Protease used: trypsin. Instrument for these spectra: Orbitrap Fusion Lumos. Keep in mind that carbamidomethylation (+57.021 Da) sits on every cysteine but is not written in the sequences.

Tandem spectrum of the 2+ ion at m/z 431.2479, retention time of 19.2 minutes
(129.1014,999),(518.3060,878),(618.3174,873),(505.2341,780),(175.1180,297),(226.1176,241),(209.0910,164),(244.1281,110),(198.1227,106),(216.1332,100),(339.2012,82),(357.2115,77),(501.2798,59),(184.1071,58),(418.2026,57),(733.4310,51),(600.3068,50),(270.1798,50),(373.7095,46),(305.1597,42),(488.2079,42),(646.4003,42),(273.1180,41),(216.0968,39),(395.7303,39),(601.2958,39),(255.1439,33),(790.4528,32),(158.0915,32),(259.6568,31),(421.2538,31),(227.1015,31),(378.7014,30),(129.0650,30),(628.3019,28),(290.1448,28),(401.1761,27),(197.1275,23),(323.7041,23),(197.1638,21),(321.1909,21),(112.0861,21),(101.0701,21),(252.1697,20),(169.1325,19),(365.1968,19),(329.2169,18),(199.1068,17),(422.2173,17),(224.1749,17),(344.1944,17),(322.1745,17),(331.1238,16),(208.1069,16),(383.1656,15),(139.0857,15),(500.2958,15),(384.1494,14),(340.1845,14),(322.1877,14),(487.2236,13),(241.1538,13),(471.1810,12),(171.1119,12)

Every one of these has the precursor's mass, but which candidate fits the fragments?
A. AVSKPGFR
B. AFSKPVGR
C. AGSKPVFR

Option C. Ion matches (b and y): 6 for A, 4 for B and 13 for C.

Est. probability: 0.99
Peak annotations: 518.31 (y4+), 175.12 (y1+), 501.28 (y4-NH3+), 733.43 (y6+), 305.16 (y2-NH3+), 646.40 (y5+), 216.10 (b3+), 395.73 (y7++), 790.45 (y7+), 158.09 (y1-NH3+), 259.66 (y4++), 421.25 (y3+), 129.07 (b2+), 323.70 (y5++), 112.09 (immonium R-NH3), 101.07 (a2+), 344.19 (b4+), 500.30 (y4-H2O+), 322.19 (y2+)